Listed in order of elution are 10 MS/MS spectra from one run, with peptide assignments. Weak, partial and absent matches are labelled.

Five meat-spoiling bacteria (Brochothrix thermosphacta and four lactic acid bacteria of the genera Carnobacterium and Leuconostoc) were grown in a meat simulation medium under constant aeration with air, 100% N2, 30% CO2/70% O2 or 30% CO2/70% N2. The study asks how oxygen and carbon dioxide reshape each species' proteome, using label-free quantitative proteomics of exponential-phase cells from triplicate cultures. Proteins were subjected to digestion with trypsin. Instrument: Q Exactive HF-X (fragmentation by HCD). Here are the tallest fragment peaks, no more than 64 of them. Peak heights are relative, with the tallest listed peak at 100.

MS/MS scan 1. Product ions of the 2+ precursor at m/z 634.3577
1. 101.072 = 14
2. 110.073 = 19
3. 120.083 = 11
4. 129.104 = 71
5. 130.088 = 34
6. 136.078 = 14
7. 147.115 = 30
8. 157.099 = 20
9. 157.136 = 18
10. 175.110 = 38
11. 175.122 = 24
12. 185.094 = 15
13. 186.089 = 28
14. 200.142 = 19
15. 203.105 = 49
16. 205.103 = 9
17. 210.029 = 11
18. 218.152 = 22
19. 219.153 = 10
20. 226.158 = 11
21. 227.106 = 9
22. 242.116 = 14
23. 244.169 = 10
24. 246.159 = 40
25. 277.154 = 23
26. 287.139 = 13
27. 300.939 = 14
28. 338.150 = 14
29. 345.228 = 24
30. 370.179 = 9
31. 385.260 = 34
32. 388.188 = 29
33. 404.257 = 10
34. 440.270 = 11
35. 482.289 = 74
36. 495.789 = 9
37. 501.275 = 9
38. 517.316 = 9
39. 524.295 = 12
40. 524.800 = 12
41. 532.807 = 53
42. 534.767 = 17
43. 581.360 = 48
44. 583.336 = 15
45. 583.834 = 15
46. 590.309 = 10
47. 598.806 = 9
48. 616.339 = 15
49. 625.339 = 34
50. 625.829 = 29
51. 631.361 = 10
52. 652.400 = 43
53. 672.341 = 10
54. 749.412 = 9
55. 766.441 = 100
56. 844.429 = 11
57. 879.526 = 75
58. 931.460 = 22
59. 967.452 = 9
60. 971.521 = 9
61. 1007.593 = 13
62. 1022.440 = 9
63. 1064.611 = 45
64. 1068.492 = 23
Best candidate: TTGQLNAVHVAR at M+1
Assignment confidence: near certain, 99%
Competing matches: nothing close
Peak labels: 101.072 (immonium Q), 110.073 (immonium H), 175.110 (a2), 175.122 (y1), 185.094 (b2-H2O), 186.089 (int GQ), 203.105 (b2), 242.116 (b3-H2O), 246.159 (y2), 287.139 (int TGQ), 345.228 (y3), 370.179 (b4-H2O), 388.188 (b4), 440.270 (y8(2+)), 482.289 (y4), 495.789 (y9-NH3(2+)), 501.275 (b5), 524.295 (y10-NH3(2+)), 524.800 (y10-NH3(2+) M+1), 532.807 (y10(2+)), 581.360 (y5), 583.336 (y11(2+)), 583.834 (y11(2+) M+1), 625.339 (parent-NH3(2+)), 652.400 (y6), 749.412 (y7-NH3), 766.441 (y7), 879.526 (y8), 1007.593 (y9), 1064.611 (y10)

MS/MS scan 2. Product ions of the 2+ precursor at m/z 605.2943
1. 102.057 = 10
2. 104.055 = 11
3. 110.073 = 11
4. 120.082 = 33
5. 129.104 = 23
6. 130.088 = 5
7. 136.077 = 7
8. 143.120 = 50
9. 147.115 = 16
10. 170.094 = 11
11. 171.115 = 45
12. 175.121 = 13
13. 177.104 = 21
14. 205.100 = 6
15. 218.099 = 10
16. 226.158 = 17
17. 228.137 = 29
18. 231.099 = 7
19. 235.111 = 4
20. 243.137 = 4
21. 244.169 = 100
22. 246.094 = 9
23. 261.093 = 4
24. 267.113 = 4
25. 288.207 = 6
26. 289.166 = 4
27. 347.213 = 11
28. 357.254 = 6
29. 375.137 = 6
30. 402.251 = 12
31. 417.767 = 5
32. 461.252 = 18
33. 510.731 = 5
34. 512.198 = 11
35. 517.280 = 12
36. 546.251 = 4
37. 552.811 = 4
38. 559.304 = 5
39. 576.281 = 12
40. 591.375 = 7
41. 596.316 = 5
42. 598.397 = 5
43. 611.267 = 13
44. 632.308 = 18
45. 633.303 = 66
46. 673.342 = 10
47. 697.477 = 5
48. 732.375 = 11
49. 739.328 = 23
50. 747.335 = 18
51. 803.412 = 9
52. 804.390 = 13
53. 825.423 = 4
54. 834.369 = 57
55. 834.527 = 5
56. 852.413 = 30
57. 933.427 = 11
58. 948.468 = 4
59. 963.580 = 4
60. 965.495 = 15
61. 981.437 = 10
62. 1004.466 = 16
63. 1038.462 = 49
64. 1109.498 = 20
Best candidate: VAGFSDDDLNR at M+1
Assignment confidence: near certain, 99%
Competing matches: nothing close
Peak labels: 120.082 (immonium F), 143.120 (a2), 171.115 (b2), 175.121 (y1), 228.137 (b3), 289.166 (y2), 402.251 (y3), 510.731 (y9-H2O(2+)), 517.280 (y4), 546.251 (y10-H2O(2+)), 632.308 (y5), 747.335 (y6), 834.369 (y7), 981.437 (y8), 1038.462 (y9), 1109.498 (y10)

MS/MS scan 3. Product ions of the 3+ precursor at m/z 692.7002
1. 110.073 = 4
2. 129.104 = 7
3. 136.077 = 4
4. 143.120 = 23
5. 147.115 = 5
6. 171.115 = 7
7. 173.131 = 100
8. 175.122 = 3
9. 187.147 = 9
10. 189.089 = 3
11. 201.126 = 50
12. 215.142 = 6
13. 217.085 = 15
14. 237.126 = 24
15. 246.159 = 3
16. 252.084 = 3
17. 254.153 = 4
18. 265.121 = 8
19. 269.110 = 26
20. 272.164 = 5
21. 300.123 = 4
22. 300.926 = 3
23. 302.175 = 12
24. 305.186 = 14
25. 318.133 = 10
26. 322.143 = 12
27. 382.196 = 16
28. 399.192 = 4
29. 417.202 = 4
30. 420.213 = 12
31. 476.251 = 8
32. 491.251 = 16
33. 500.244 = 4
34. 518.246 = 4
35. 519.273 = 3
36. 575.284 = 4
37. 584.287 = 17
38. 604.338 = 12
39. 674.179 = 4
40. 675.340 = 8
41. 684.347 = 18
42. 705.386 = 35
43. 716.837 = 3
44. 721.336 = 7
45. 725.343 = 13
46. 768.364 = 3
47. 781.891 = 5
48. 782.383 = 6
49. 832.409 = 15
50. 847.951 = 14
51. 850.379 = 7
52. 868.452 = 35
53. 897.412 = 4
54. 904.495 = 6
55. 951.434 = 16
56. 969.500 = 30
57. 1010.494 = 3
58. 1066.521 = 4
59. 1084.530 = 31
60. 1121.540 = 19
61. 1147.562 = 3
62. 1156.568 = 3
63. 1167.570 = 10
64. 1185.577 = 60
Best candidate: MHIPTVIHEQNSVAGVTN[+0.9840]K
Assignment confidence: long shot, 20%
Competing matches: MHIPTVIHEQN[+0.9840]SVAGVTNK (long shot, 10%); something else (likely, 70%)
Positional isomers that this scan does not fully resolve.
Peak labels (top candidate): 110.073 (immonium H), 129.104 (y1-H2O), 147.115 (y1), 269.110 (b2), 382.196 (b3), 847.951 (y16(2+)), 904.495 (y17(2+)), 1147.562 (y11)

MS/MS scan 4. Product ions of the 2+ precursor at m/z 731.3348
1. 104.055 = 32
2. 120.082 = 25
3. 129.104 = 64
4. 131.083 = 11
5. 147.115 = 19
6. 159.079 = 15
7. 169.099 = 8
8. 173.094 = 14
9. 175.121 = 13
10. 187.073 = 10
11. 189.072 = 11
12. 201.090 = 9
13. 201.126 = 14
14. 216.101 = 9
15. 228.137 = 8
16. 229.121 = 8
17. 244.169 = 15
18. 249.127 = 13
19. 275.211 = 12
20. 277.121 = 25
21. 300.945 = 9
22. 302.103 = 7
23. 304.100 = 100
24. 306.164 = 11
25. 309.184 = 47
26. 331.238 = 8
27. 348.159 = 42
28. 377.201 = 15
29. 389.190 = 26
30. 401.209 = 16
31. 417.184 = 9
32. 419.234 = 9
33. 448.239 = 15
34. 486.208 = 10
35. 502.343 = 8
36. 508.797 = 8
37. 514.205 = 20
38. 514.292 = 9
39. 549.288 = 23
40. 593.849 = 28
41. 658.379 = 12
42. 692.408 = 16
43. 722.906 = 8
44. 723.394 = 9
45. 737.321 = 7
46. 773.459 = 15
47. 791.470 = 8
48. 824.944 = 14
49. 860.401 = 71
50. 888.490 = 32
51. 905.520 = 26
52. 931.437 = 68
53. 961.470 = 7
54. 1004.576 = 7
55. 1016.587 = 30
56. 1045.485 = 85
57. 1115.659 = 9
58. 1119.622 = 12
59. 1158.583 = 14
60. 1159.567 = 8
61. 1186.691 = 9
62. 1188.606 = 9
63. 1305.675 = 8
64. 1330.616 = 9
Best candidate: MGDLNAN[-17.0265]DVTAAMR
Assignment confidence: likely, 70%
Competing matches: something else (long shot, 30%)
Peak labels: 104.055 (immonium M), 175.121 (y1), 189.072 (b2), 304.100 (b3), 306.164 (y2), 377.201 (y3), 389.190 (a4), 417.184 (b4), 448.239 (y4), 514.205 (b5-NH3), 549.288 (y5), 860.401 (y8), 931.437 (y9), 1045.485 (y10), 1158.583 (y11), 1330.616 (y13)

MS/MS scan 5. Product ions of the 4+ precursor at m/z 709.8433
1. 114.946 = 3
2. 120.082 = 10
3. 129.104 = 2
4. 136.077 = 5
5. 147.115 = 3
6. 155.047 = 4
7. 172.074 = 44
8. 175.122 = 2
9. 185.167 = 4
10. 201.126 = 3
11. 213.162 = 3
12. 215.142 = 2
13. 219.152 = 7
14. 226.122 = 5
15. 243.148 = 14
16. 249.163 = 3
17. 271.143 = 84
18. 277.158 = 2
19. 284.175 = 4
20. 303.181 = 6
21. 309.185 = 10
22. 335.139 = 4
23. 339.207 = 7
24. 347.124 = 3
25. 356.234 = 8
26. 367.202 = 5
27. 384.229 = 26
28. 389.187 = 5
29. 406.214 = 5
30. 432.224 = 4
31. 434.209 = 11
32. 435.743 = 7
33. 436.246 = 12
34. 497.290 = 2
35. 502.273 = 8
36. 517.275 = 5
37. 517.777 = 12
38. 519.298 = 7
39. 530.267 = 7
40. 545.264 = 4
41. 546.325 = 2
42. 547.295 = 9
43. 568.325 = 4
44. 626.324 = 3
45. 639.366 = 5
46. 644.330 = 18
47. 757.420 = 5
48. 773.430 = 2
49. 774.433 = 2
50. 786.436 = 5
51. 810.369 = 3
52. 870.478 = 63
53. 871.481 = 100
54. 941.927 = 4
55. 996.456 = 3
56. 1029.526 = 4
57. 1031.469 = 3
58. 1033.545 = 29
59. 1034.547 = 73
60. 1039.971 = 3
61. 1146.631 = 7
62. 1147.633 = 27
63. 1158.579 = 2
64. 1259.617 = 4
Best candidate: DKETAVISGSDLDNMTENEFAANVHK at M+1
Assignment confidence: very likely, 90%
Competing matches: nothing close
Peak labels: 120.082 (immonium F), 129.104 (y1-H2O), 147.115 (y1), 226.122 (b2-H2O), 284.175 (y2), 497.290 (y4), 545.264 (b5), 568.325 (y5), 626.324 (b6-H2O), 639.366 (y6), 644.330 (b6), 757.420 (b7), 786.436 (y7), 810.369 (y14(2+)), 996.456 (y18(2+)), 1029.526 (y9), 1039.971 (y19(2+)), 1158.579 (y10), 1259.617 (y11)

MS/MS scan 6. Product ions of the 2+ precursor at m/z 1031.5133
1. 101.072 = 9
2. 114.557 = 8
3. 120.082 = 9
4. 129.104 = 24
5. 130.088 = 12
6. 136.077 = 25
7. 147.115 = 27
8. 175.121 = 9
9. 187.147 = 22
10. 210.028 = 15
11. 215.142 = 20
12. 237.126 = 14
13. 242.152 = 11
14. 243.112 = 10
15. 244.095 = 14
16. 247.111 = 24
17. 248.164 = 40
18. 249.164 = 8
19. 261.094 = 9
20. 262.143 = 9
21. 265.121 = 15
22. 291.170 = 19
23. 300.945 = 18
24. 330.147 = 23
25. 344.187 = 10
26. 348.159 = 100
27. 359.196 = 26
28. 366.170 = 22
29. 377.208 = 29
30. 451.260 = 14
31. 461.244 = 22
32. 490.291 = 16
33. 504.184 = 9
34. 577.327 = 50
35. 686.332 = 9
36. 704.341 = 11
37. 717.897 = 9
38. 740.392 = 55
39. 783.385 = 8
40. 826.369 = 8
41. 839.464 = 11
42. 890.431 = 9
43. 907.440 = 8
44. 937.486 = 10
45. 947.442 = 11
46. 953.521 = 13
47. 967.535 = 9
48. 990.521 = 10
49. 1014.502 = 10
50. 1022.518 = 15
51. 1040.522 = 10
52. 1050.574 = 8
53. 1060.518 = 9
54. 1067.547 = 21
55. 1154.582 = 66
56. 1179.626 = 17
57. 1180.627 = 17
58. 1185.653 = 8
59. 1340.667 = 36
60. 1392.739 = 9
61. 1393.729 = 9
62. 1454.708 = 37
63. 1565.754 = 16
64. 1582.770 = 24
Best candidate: YTTIQNWSNNVYSLETK at M+1
Assignment confidence: near certain, 99%
Competing matches: nothing close
Peak labels: 101.072 (immonium Q), 129.104 (y1-H2O), 130.088 (y1-NH3), 136.077 (immonium Y), 147.115 (y1), 187.147 (int TI-CO), 215.142 (int TI), 237.126 (a2), 242.152 (int IQ), 243.112 (int QN), 247.111 (b2-H2O), 248.164 (y2), 265.121 (b2), 344.187 (int LET), 348.159 (b3-H2O), 359.196 (y3-H2O), 366.170 (b3), 377.208 (y3), 461.244 (b4-H2O), 490.291 (y4), 577.327 (y5), 704.341 (b6-NH3), 740.392 (y6), 839.464 (y7), 907.440 (b7), 1067.547 (y9), 1154.582 (y10), 1340.667 (y11), 1454.708 (y12), 1565.754 (y13-NH3), 1582.770 (y13)

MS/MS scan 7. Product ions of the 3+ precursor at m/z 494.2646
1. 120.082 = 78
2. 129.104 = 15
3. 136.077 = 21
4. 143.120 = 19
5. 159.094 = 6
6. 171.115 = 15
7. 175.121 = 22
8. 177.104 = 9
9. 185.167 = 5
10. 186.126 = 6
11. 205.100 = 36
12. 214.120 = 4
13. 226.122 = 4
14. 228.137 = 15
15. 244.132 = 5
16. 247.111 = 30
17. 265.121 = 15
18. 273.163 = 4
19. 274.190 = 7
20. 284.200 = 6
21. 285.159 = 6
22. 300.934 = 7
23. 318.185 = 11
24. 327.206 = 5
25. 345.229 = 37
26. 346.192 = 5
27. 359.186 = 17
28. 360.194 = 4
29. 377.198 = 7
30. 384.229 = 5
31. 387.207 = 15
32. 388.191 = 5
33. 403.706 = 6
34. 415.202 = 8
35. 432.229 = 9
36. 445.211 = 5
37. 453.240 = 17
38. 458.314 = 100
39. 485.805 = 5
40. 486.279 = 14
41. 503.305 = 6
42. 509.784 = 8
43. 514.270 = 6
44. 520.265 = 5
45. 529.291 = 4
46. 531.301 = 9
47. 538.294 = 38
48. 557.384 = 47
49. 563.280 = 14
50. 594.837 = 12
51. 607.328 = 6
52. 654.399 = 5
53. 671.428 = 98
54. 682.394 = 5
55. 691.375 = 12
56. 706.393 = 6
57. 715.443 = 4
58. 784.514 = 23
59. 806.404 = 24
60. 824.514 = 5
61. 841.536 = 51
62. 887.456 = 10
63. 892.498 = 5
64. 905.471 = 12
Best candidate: EYLGLVDKWW[+15.9949]R
Assignment confidence: very likely, 85%
Competing matches: something else (long shot, 15%)
Peak labels: 136.077 (immonium Y), 159.094 (immonium W), 175.121 (y1), 265.121 (a2), 284.200 (int LGL), 346.192 (y4(2+)), 359.186 (y2-H2O), 377.198 (y2), 388.191 (b3-H2O), 403.706 (y5(2+)), 445.211 (b4-H2O), 453.240 (y6(2+)), 509.784 (y7(2+)), 529.291 (y8-H2O(2+)), 538.294 (y8(2+)), 563.280 (y3), 594.837 (y9(2+)), 691.375 (y4), 806.404 (y5), 887.456 (y6-H2O), 905.471 (y6)

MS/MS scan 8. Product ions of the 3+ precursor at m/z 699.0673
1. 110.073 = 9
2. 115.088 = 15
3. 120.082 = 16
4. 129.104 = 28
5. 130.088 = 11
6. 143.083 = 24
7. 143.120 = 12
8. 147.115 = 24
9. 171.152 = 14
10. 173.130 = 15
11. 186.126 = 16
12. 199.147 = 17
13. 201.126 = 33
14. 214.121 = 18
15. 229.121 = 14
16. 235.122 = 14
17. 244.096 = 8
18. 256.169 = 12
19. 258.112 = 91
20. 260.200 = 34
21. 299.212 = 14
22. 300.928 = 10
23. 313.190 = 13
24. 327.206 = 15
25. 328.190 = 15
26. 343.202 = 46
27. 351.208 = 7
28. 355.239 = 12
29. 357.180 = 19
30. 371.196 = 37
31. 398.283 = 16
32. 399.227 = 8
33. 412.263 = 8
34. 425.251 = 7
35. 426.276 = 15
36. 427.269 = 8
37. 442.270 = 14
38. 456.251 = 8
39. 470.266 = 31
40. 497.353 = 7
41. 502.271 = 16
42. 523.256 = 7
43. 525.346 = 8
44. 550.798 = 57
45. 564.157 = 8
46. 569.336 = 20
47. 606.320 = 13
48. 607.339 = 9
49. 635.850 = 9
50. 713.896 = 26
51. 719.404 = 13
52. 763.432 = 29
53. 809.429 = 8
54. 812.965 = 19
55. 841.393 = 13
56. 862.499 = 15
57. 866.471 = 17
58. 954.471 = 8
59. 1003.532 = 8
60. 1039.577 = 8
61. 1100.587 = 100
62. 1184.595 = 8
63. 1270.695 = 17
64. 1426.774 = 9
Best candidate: AADIVVVGVGIPHFISGSDLK at M+1
Assignment confidence: near certain, 99%
Competing matches: nothing close
Peak labels: 110.073 (immonium H), 115.088 (a2), 120.082 (immonium F), 129.104 (y1-H2O), 130.088 (y1-NH3), 143.083 (b2), 147.115 (y1), 171.152 (int VV-CO), 173.130 (int IS-CO), 199.147 (int VV), 201.126 (int IS), 214.121 (int GVG), 229.121 (int DI), 235.122 (int PH), 256.169 (int VVG), 258.112 (b3), 260.200 (y2), 313.190 (int VGVG), 327.206 (int GVGI), 328.190 (int DIV), 343.202 (a4), 355.239 (int VVVG), 371.196 (b4), 399.227 (int ADIV), 442.270 (a5), 470.266 (b5), 502.271 (y9(2+)), 550.798 (y10(2+)), 569.336 (b6), 606.320 (y6), 607.339 (y11(2+)), 635.850 (y12(2+)), 713.896 (y14(2+)), 719.404 (y7), 763.432 (y15(2+)), 812.965 (y16(2+)), 862.499 (y17(2+)), 866.471 (y8), 1003.532 (y9), 1100.587 (y10), 1270.695 (y12), 1426.774 (y14)

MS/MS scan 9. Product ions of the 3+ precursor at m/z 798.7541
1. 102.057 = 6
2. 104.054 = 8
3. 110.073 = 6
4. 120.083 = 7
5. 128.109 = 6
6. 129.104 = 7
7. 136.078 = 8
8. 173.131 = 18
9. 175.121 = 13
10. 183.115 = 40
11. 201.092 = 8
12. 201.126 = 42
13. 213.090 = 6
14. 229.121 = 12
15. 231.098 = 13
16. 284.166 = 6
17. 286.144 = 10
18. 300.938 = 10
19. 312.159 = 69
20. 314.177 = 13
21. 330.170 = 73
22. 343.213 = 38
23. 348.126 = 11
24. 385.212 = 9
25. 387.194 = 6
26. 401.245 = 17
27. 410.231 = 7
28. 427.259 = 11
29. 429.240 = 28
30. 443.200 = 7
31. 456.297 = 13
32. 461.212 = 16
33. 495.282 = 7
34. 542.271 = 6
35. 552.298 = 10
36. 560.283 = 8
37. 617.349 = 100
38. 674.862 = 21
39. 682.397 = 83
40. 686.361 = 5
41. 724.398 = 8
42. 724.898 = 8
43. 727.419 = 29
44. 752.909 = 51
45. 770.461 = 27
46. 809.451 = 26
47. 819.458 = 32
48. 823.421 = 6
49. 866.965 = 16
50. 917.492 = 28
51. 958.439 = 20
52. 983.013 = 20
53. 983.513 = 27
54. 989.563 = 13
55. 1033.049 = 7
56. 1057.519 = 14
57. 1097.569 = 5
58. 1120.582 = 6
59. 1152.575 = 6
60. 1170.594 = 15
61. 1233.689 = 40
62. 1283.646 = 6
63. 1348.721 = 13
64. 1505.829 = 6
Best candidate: VTEVMTDLGVDPFGLHPEIPAR at M+1
Assignment confidence: near certain, 99%
Competing matches: nothing close
Peak labels: 102.057 (immonium E), 104.054 (immonium M), 110.073 (immonium H), 120.083 (immonium F), 173.131 (a2), 175.121 (y1), 183.115 (b2-H2O), 201.126 (b2), 213.090 (int DP), 229.121 (int EV), 286.144 (int DLG), 312.159 (b3-H2O), 330.170 (b3), 343.213 (y3), 348.126 (int MTD), 385.212 (int DLGV), 387.194 (int TDLG), 401.245 (a4), 410.231 (y7(2+)), 429.240 (b4), 456.297 (y4), 461.212 (int TEVM), 495.282 (y9(2+)), 542.271 (b5-H2O), 552.298 (int PFGLH), 560.283 (b5), 617.349 (y11(2+)), 674.862 (y12(2+)), 682.397 (y6), 724.398 (y13(2+)), 724.898 (y13(2+) M+1), 752.909 (y14(2+)), 809.451 (y15(2+)), 819.458 (y7), 866.965 (y16(2+)), 917.492 (y17(2+)), 983.013 (y18(2+)), 983.513 (y18(2+) M+1), 989.563 (y9), 1233.689 (y11), 1348.721 (y12)

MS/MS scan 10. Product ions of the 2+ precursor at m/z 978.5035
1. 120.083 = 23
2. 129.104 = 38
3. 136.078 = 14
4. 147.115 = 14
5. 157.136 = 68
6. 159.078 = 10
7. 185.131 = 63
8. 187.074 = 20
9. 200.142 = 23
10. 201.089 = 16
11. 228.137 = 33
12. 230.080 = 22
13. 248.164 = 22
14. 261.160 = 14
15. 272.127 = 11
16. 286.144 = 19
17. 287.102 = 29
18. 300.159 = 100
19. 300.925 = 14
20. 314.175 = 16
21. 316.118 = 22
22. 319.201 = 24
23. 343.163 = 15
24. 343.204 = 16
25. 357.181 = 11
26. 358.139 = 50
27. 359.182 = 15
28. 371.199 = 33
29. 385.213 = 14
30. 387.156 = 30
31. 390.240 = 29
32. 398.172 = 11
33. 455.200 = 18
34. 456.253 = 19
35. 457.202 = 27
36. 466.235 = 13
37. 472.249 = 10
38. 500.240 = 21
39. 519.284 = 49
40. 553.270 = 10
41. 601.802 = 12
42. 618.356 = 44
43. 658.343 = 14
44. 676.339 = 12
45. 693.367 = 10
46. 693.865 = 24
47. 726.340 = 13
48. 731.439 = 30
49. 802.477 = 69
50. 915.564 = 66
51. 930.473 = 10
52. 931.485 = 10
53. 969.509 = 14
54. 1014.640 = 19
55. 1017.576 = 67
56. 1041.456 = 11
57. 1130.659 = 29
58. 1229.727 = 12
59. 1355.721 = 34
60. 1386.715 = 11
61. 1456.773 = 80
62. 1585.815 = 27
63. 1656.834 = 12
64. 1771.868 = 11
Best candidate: ALDAETN[-17.0265]DEVIALVEAATK
Assignment confidence: likely, 70%
Competing matches: something else (long shot, 30%)
Peak labels: 129.104 (y1-H2O), 147.115 (y1), 157.136 (a2), 159.078 (int DA-CO), 185.131 (b2), 187.074 (int DA), 201.089 (int AE), 248.164 (y2), 272.127 (int EAA), 300.159 (b3), 316.118 (int DAE), 319.201 (y3), 343.204 (a4), 371.199 (b4), 390.240 (y4), 472.249 (a5), 500.240 (b5), 519.284 (y5), 618.356 (y6), 731.439 (y7), 802.477 (y8), 915.564 (y9), 969.509 (parent-H2O(2+)), 1014.640 (y10), 1041.456 (b10), 1355.721 (y13), 1456.773 (y14), 1585.815 (y15), 1771.868 (y17)